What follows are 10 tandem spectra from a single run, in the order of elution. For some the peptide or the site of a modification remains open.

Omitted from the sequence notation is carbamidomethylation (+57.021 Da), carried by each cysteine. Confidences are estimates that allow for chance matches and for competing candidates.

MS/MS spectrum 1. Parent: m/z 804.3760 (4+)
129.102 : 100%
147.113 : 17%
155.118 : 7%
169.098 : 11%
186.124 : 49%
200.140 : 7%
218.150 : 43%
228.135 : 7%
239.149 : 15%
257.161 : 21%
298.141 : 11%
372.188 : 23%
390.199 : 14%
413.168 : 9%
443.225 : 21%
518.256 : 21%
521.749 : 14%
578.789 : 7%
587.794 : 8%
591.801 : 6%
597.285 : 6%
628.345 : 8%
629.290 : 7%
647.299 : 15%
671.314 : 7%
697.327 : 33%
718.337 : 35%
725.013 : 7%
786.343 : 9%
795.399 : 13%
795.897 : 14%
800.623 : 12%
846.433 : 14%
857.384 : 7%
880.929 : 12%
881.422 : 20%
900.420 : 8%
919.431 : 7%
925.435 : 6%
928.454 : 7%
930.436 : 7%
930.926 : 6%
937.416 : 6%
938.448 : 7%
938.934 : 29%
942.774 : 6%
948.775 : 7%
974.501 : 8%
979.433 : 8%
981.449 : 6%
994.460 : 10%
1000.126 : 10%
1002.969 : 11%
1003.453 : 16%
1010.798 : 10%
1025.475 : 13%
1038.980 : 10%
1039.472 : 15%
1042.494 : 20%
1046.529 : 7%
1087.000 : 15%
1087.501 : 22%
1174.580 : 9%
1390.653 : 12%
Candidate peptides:
1. GKADAGKEGNNPAENGDAKTDQ[Deamidated]AQKAEGAGDAK (possible)
2. GKADAGKEGNNPAENGDAKTDQAQ[Deamidated]KAEGAGDAK (unlikely)
Species: Homo sapiens
Fragment annotation, taking the likeliest candidate: 129.102 [y1-H2O], 186.124 [b2], 218.150 [y2], 718.337 [y8], 372.188 [b4], 1087.501 [y22++ M+1], 518.256 [y6], 257.161 [b3], 443.225 [b5], 881.422 [y18++], 1042.494 [b11], 147.113 [y1], 647.299 [y7], 239.149 [b3-H2O], 1087.000 [y22++], 390.199 [y4], 846.433 [y9], 521.749 [b11++], 795.897 [y16++ M+1], 795.399 [y16++], 1025.475 [b11-NH3], 1390.653 [y14], 1002.969 [y20++], 169.098 [b2-NH3], 298.141 [PAE internal], 994.460 [y20-NH3++], 1174.580 [y12], 587.794 [y12++], 628.345 [b7], 974.501 [y10], 200.140 [y2-H2O], 938.448 [y19++], 578.789 [y12-H2O++], 629.290 [y7-H2O], 725.013 [y22+++], 928.454 [b10], 597.285 [b13-NH3++]

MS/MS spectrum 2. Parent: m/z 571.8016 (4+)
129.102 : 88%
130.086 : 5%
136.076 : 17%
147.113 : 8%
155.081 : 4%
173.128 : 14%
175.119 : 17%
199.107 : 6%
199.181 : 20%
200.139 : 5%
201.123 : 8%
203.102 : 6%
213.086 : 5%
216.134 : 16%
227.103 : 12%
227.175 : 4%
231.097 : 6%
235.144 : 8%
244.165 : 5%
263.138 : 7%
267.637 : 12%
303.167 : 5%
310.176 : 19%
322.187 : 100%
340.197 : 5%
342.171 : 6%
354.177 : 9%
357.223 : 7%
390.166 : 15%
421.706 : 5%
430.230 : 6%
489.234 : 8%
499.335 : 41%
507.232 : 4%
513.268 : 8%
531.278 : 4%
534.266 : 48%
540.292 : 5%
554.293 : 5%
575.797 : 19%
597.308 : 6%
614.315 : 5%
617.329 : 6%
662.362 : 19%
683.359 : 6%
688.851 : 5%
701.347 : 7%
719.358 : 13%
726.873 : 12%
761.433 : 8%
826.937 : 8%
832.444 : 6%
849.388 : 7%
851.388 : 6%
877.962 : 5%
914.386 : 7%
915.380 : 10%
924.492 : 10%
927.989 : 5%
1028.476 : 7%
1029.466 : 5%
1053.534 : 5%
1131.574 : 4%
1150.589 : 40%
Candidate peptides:
1. KATETTSLSSKPEYVKPDFR (confident)
Calculated monoisotopic mass: 2283.1747 Da | Error: +1.1 ppm | Species: Homo sapiens | Order not fixed by the main ion series: K1-A2, T3-E4, S10-K11, P17-D18
Fragment annotation: 322.187 [y2], 534.266 [y4], 1150.589 [y9], 575.797 [y9++], 662.362 [y5], 175.119 [y1], 136.076 [Imm-Y], 216.134 [SK internal], 390.166 [PEY internal], 173.128 [SL-CO internal], 719.358 [b7], 267.637 [y4++], 227.103 [PE internal], 726.873 [y12++], 924.492 [y7], 761.433 [y6], 235.144 [YV-CO internal], 513.268 [b5-H2O], 489.234 [PEYV internal], 826.937 [y14++], 201.123 [SL internal], 263.138 [YV internal], 701.347 [b7-H2O], 683.359 [y11++], 199.107 [PE-CO internal], 617.329 [PEYVK internal], 430.230 [b4], 832.444 [b8], 203.102 [TT internal], 231.097 [TE internal], 200.139 [b2], 614.315 [b6-H2O], 303.167 [SSK internal], 927.989 [y16++], 1053.534 [y8], 213.086 [PD internal], 531.278 [b5]

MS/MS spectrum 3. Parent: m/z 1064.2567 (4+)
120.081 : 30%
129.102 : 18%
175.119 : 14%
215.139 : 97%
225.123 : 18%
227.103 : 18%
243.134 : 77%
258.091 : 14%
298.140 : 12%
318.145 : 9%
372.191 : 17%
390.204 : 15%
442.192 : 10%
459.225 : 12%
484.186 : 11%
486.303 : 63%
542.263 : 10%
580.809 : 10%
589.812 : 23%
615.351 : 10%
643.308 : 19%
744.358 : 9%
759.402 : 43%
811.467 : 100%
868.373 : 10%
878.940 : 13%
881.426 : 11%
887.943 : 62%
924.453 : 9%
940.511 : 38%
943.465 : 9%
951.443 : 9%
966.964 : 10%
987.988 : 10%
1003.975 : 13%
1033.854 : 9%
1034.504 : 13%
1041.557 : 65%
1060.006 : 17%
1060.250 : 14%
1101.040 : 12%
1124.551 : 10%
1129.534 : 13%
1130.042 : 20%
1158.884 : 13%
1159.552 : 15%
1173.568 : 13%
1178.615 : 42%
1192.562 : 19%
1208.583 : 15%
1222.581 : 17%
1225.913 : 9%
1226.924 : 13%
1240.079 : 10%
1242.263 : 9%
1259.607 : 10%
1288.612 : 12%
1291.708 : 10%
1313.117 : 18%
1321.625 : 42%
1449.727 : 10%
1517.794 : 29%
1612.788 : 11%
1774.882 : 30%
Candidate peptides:
1. ELFSTTTSQCAEKKPEASGPEAEPCPELHTEPVEPLTR selected as M+1 (probable)
Calculated monoisotopic mass: 4251.9940 Da | Species: Homo sapiens | Order not fixed by the main ion series: E1-L2, T6-E12, P15-E16, A17-S18, P20-E21, A22-E23, P26-E27, P32-V33, P35-T37
Fragment annotation: 811.467 [y7], 215.139 [a2], 243.134 [b2], 1041.557 [y9], 486.303 [y4], 887.943 [y15++], 759.402 [y13++], 1321.625 [y24++], 1178.615 [y10], 940.511 [y8], 1774.882 [y15], 120.081 [Imm-F], 1517.794 [y13], 589.812 [y10++], 1130.042 [y20++ M+1], 1313.117 [y24-NH3++], 227.103 [PE internal], 225.123 [b2-H2O], 372.191 [b3-H2O], 1208.583 [y22++], 390.204 [b3], 258.091 [PC internal], 175.119 [y1], 878.940 [y15-H2O++], 1129.534 [y20++], 1288.612 [b24++], 459.225 [b4-H2O], 1101.040 [y19++], 298.140 [PEA internal], 484.186 [EPCP internal], 881.426 [y24+++], 442.192 [PEASG internal], 1449.727 [y26++], 1259.607 [y34+++], 1291.708 [y11], 580.809 [y10-H2O++], 987.988 [y17++], 615.351 [y5], 1240.079 [b23++], 943.465 [y16-H2O++], 1225.913 [y33+++]

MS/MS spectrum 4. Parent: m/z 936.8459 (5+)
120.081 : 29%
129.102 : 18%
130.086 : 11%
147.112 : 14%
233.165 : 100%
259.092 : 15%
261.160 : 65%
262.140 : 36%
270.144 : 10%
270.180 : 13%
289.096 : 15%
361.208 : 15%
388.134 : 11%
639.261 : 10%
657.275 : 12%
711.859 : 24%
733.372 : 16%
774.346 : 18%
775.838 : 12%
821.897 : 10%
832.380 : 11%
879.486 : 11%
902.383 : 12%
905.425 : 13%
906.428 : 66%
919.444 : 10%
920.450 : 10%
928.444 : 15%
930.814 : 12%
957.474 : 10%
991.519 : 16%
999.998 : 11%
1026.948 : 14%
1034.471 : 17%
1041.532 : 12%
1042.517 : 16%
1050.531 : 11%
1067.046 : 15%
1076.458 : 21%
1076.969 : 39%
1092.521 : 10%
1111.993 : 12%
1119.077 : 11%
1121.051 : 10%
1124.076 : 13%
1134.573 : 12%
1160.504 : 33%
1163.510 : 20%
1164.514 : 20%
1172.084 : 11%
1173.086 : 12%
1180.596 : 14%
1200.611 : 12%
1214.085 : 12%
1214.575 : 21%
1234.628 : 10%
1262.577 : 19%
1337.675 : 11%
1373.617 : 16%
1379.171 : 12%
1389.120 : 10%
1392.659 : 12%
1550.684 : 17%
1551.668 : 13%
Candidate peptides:
1. IFINNEWHDSVSGKKFPVFNPATEEELCQVEEGDKEDVDK selected as M+1 (likely)
Fragment annotation: 233.165 [a2], 906.428 [y8 M+1], 261.160 [b2], 262.140 [y2], 1160.504 [y20++], 120.081 [Imm-F], 1076.458 [y18++], 1164.514 [y10 M+1], 1163.510 [y10], 1262.577 [y11], 129.102 [y1-H2O], 1550.684 [y13], 1034.471 [y9], 1373.617 [y12-NH3], 733.372 [y6], 289.096 [CQ internal], 259.092 [EE internal], 361.208 [y3], 1180.596 [b20++], 147.112 [y1], 905.425 [y8], 1041.532 [b18-NH3++], 1111.993 [y19++], 657.275 [PATEEE internal], 775.838 [y13++], 832.380 [y14++], 388.134 [EEE internal], 130.086 [y1-NH3], 1172.084 [b20-NH3++], 1389.120 [y24++], 270.144 [PAT internal]

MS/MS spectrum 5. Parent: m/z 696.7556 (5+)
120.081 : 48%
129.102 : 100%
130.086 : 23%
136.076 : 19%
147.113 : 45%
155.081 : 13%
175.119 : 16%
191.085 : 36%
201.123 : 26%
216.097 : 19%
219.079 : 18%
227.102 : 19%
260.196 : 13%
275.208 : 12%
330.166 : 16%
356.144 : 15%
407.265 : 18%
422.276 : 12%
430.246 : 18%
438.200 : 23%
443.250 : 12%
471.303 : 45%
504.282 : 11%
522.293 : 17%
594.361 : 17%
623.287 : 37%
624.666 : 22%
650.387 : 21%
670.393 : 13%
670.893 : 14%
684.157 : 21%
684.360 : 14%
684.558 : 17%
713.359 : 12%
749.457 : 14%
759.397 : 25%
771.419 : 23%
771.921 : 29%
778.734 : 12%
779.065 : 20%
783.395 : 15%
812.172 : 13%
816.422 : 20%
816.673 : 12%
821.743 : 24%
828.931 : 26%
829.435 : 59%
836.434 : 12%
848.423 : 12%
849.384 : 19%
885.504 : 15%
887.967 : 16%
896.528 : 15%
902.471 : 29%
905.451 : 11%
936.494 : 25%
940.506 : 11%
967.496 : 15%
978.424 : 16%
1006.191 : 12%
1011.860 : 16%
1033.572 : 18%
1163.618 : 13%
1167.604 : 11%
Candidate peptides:
1. M[Oxidation]ADLSELLKEGTKEAHDRAENTQFVKDFLK (probable)
Calculated monoisotopic mass: 3478.7402 Da | Error: +0.4 ppm | Species: Homo sapiens | Order not fixed by the main ion series: M1-A2, D3-L4, S5-K9, G11-Q23
Fragment annotation: 129.102 [y1-H2O], 120.081 [Imm-F], 147.113 [y1], 191.085 [a2], 821.743 [y21+++], 130.086 [y1-NH3], 650.387 [y5], 779.065 [y20+++ M+1], 219.079 [b2], 407.265 [y3], 522.293 [y4], 1011.860 [y26+++], 330.166 [LSE internal], 896.528 [y7], 749.457 [y6], 155.081 [b2-CH4SO], 260.196 [y2], 443.250 [LSEL internal], 778.734 [y20+++], 1167.604 [y20++], 504.282 [y4-H2O]

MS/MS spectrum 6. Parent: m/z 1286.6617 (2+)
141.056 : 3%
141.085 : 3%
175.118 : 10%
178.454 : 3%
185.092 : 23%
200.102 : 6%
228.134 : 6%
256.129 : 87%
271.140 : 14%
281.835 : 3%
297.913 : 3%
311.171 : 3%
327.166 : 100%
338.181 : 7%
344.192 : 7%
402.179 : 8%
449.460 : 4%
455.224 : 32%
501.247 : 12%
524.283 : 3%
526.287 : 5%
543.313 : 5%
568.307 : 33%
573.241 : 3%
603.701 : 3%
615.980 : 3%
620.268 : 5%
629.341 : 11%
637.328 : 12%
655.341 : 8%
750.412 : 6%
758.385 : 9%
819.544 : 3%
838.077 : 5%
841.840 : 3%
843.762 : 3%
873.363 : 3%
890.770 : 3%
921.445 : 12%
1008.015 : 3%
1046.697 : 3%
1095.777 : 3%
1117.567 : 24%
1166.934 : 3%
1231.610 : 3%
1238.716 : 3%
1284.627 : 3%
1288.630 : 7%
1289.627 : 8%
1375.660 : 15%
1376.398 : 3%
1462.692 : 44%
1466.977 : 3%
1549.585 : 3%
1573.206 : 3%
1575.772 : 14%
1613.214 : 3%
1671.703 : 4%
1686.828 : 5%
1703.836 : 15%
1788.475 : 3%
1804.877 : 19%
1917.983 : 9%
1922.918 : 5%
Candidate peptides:
1. [Acetyl]-AAAAQLSLTQLSSGNPVYEKYYR (confident)
Calculated monoisotopic mass: 2571.2969 Da | Error: +4.6 ppm | Species: Homo sapiens | Order not fixed by the main ion series: A1-A2, P16-V17
Fragment annotation: 327.166 [b4], 256.129 [b3], 1462.692 [y12], 568.307 [b6], 455.224 [b5], 1117.567 [y8], 185.092 [b2], 1804.877 [y15], 1375.660 [y11], 1703.836 [y14], 271.140 [AAQ internal], 1575.772 [y13], 921.445 [y6], 501.247 [y3], 637.328 [b7-H2O], 629.341 [y4], 175.118 [y1], 758.385 [y5], 1917.983 [y16], 655.341 [b7], 1289.627 [y10 M+1], 338.181 [y2], 1288.630 [y10], 200.102 [AQ internal], 750.412 [b8-H2O], 228.134 [a3], 1231.610 [y9], 311.171 [NPV internal]

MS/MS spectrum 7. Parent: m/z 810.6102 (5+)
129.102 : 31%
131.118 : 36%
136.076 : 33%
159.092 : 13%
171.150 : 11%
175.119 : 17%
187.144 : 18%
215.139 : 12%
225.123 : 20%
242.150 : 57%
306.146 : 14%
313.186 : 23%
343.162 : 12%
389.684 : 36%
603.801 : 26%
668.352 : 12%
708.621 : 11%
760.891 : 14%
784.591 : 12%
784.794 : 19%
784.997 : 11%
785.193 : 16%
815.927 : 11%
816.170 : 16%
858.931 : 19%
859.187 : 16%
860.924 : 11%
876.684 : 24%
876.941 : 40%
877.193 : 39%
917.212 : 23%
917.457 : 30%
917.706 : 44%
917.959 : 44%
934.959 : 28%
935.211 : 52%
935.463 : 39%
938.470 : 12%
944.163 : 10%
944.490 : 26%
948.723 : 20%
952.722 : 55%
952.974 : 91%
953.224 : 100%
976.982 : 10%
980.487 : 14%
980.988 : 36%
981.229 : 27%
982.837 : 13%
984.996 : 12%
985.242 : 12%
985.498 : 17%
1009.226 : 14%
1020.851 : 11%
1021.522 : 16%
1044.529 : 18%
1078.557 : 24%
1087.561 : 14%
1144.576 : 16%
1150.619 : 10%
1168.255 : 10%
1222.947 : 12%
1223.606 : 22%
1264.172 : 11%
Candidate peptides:
1. LQAAYAGDKADDIQKRENEVLEAWKSLLDACESRR (probable)
Calculated monoisotopic mass: 4048.0072 Da | Error: +1.8 ppm | Species: Homo sapiens | Order not fixed by the main ion series: L1-Q2, A4-A6, G7-K9, I13-V20, E22-A23, W24-K25, S26-D29, A30-C31, E32-R34
Fragment annotation: 242.150 [b2], 917.959 [y15++ M+1], 389.684 [y6++], 136.076 [Imm-Y], 917.457 [y15++], 603.801 [y10++], 944.490 [y23+++ M+1], 313.186 [b3], 225.123 [b2-NH3], 1044.529 [y26+++], 175.119 [y1], 985.498 [b18-H2O++], 1144.576 [y29+++], 306.146 [AAY internal], 760.891 [y12++], 159.092 [Imm-W], 343.162 [NEV internal], 1020.851 [y25+++], 860.924 [y14++], 944.163 [y23+++], 1168.255 [b31+++]

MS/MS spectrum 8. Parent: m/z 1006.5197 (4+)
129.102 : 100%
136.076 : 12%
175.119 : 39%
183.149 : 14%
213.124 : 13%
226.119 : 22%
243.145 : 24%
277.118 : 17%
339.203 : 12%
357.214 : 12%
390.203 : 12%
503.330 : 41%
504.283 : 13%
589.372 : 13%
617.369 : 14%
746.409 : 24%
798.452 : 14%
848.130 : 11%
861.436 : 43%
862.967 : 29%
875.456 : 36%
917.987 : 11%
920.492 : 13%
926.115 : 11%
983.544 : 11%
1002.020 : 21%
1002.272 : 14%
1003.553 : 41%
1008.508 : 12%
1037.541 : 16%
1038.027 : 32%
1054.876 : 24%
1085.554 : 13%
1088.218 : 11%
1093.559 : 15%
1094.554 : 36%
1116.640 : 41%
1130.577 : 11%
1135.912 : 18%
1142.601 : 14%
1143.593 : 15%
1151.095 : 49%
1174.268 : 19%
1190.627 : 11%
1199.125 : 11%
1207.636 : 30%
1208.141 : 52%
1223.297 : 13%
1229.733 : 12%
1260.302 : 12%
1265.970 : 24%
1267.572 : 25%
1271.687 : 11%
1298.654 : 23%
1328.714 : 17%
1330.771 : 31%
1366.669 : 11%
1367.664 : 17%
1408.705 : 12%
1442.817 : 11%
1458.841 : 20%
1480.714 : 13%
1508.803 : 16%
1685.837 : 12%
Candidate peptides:
1. KVEFLEDFGSDVNKLLNAYDEHQTLLKEQDSLKR selected as M+1 (probable)
Calculated monoisotopic mass: 4021.0433 Da | Species: Homo sapiens | Order not fixed by the main ion series: V2-E3, G9-D11, E28-D30, S31-K33
Fragment annotation: 1208.141 [y20++ M+1], 1151.095 [y19++], 861.436 [b7], 1116.640 [y9], 1003.553 [y8], 503.330 [y4], 175.119 [y1], 875.456 [y7], 1094.554 [y18++], 1330.771 [y11], 1207.636 [y20++], 862.967 [y14++], 1267.572 [b11], 746.409 [b6], 243.145 [NK internal], 1298.654 [y33+++], 1002.020 [y16++], 1458.841 [y12], 1135.912 [y29+++], 277.118 [EF internal], 1328.714 [y22++], 1367.664 [b12 M+1], 1037.541 [y17++], 617.369 [b5], 798.452 [y13++], 1142.601 [y19-NH3++], 589.372 [a5], 920.492 [y15++], 1480.714 [b13], 504.283 [b4], 1085.554 [y18-H2O++], 1229.733 [y10], 136.076 [Imm-Y], 357.214 [b3], 339.203 [b3-H2O], 390.203 [EFL internal], 1008.508 [b8], 1199.125 [y20-NH3++], 917.987 [b16++], 1271.687 [y21++], 848.130 [y21+++], 1366.669 [b12]

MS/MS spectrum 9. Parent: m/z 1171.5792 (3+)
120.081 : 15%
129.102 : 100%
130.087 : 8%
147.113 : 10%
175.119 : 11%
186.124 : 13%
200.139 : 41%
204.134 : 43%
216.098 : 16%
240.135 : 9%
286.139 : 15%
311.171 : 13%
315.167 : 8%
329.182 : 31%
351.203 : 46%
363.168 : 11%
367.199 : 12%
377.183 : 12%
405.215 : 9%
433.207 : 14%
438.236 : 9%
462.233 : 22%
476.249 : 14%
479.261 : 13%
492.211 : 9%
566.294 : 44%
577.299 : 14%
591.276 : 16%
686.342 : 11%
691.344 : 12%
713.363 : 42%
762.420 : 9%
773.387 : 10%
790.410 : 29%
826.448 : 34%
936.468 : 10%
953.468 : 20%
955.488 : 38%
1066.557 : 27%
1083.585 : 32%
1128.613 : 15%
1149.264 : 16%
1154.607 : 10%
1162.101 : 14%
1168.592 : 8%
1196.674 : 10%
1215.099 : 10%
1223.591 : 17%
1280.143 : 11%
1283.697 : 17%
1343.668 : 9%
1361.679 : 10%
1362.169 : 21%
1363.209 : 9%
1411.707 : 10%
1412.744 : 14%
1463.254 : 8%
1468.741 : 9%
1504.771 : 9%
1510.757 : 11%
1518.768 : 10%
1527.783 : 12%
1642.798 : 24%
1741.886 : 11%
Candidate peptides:
1. AKEFTNVYIKNFGEEVDDESLKELFSQFGK selected as M+1 (probable)
Calculated monoisotopic mass: 3510.7195 Da | Species: Homo sapiens | Order not fixed by the main ion series: A1-K2, K10-E15
Fragment annotation: 129.102 [y1-H2O], 351.203 [y3], 566.294 [y5], 204.134 [y2], 713.363 [y6], 200.139 [b2], 955.488 [y8], 826.448 [y7], 1083.585 [y9], 329.182 [b3], 790.410 [b7], 1066.557 [b9], 1642.798 [y14], 462.233 [y4-NH3], 1362.169 [y23++ M+1], 953.468 [b8], 1283.697 [y11], 1223.591 [y21++], 216.098 [TN internal], 120.081 [Imm-F], 476.249 [b4], 1412.744 [y12], 577.299 [b5], 479.261 [y4], 311.171 [b3-H2O], 186.124 [y2-H2O], 1527.783 [y13], 691.344 [b6], 377.183 [NVY internal], 1280.143 [y22++], 363.168 [FTN internal], 1510.757 [y13-NH3], 1741.886 [y15], 773.387 [b7-NH3], 1518.768 [y26++], 1361.679 [y23++], 1196.674 [y10], 147.113 [y1], 240.135 [y4++], 1343.668 [b23++], 405.215 [y7-NH3++], 762.420 [a7], 492.211 [EFTN internal], 315.167 [TNV internal], 130.087 [y1-NH3]

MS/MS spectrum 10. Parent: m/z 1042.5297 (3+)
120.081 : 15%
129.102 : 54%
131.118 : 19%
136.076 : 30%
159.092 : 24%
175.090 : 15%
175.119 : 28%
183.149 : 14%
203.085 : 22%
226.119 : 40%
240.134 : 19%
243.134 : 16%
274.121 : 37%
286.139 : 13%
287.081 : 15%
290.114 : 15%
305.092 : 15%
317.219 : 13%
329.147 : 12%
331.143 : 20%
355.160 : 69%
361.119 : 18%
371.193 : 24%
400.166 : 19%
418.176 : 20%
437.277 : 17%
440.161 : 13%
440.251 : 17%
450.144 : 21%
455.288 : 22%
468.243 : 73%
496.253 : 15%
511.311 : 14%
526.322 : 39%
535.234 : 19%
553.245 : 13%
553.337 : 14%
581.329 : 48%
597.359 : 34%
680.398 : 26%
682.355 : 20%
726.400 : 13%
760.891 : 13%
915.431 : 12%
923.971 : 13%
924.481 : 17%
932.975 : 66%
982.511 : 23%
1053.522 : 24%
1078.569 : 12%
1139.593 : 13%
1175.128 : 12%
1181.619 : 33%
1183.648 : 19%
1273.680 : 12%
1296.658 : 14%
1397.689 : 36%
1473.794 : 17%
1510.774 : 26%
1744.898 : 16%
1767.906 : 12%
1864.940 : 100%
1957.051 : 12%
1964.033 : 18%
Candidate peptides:
1. LCGSYPQELIVPAWITDKELESVSSFR selected as M+1 (probable)
Calculated monoisotopic mass: 3123.5587 Da | Species: Homo sapiens | Order not fixed by the main ion series: L1-C2, Y5-I10, A13-W14, L20-E21, S22-V23, S24-F26
Fragment annotation: 1864.940 [y16], 468.243 [PQEL internal], 355.160 [PQE internal], 932.975 [y16++], 581.329 [PQELI internal], 226.119 [PQ internal], 274.121 [b2], 1397.689 [y12], 1181.619 [y10], 136.076 [Imm-Y], 175.119 [y1], 680.398 [PQELIV internal], 1510.774 [y13], 159.092 [Imm-W], 371.193 [QEL internal], 1053.522 [y9], 982.511 [y17++], 455.288 [ELIV internal], 331.143 [b3], 418.176 [b4], 682.355 [y6], 400.166 [b4-H2O], 1964.033 [y17], 924.481 [y8], 243.134 [EL internal], 305.092 [CGS internal], 120.081 [Imm-F], 496.253 [y4], 287.081 [CGS-H2O internal], 1296.658 [y11], 923.971 [y16-H2O++], 1767.906 [y15]

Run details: The sample analysed here came from Homo sapiens. The digest was prepared with trypsin. Peptide fragmentation: HCD.